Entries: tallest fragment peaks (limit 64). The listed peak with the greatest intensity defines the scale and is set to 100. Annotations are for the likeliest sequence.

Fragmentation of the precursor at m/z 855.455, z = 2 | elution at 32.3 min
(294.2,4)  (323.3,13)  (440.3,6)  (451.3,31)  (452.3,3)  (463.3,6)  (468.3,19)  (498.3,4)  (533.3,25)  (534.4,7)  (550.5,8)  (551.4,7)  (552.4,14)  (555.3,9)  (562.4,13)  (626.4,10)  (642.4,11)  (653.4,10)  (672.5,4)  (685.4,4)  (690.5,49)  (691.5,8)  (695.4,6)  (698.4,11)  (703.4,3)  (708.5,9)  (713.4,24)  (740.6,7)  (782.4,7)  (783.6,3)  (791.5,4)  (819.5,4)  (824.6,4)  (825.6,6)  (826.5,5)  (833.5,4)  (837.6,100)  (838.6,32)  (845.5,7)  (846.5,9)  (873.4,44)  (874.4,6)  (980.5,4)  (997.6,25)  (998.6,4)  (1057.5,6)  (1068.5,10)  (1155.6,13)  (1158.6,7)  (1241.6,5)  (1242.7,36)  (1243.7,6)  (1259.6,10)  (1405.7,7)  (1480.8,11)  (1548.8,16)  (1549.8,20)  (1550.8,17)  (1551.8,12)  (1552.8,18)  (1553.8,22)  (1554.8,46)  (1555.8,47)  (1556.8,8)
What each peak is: y1 451.3, y2 552.4, y3 653.4, y4 740.6, y5 837.6, y6 997.6, y7 1068.5, y8 1155.6, y9 1242.7, b1 468.3, b2 555.3, b3 642.4, b4 713.4, b5 873.4, b7 1057.5, b8 1158.6, b9 1259.6, y5-H2O 819.5, y6-NH3 980.5, b4-H2O 695.4, b9-H2O 1241.6, a1 440.3, a4 685.4, a5 845.5, prec-H2O++ 846.5, y1 M+1 452.3, y5 M+1 838.6, b5 M+1 874.4, y6 M+1 998.6, y9 M+1 1243.7
First choice: [+304.2071]-YSSAC[+57.0215]PSTTK[+304.2071]
Assignment confidence: near certain, 99%
Intensity explained: 52%; Backbone bonds with an ion: 9 of 9; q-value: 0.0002; Protein's organism: Homo sapiens; Neutral mass: 1708.895 Da; Order not fixed by the main ion series: none

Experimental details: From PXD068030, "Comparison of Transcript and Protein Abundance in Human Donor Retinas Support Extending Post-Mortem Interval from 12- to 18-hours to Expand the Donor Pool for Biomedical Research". organism=Homo sapiens. Recorded for this sample: material: retina (macular punch inferior to fovea); mixed in multiplex: post-mortem interval 12 h and 18 h, 7 donors; fraction: high pH fraction 27% acetonitrile. Enzyme used for proteolysis: trypsin. MS2 spectra: CID, acquired on Orbitrap Eclipse. Low-resolution MS/MS; allow 0.5 m/z on fragment masses.